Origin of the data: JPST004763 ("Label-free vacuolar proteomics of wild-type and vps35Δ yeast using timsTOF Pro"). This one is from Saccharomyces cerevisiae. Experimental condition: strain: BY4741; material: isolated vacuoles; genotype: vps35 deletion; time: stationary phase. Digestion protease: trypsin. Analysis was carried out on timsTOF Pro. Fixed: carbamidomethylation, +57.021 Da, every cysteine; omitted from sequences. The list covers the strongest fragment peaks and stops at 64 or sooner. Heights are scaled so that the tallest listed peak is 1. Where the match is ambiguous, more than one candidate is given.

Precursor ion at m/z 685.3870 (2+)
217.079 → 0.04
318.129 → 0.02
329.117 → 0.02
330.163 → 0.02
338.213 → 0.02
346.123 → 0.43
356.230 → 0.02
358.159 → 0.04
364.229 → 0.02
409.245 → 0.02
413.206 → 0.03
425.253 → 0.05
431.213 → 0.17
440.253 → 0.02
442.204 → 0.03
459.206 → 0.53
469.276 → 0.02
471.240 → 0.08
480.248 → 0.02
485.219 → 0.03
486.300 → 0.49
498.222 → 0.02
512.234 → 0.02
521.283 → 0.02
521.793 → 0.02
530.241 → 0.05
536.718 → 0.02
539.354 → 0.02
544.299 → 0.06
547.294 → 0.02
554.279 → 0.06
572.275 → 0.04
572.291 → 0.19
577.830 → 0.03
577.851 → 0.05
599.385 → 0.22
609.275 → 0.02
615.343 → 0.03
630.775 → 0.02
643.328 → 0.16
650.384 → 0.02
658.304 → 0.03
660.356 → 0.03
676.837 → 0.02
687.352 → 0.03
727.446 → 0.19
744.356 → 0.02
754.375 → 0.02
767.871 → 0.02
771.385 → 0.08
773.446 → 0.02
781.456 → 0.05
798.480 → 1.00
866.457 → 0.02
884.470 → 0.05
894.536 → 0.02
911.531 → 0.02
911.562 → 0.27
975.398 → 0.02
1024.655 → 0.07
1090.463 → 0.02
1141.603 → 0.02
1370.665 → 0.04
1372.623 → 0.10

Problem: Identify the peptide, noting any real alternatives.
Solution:
1. TDELIAQIPTLR - secure

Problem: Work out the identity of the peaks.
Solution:
217.079 b2
318.129 a3
346.123 b3
358.159 internal DEL
364.229 y6^2
431.213 a4
459.206 b4
469.276 y4-NH3
471.240 internal DELI
486.300 y4
544.299 a5
554.279 b5-H2O
572.291 b5
599.385 y5
643.328 b6
727.446 y6
771.385 b7
781.456 y7-NH3
798.480 y7
866.457 b8-H2O
884.470 b8
894.536 y8-NH3
911.562 y8
1024.655 y9

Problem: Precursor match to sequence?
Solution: The mass error is -1.3 ppm, as the calculated m/z is 685.3879.

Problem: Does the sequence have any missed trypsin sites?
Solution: Zero.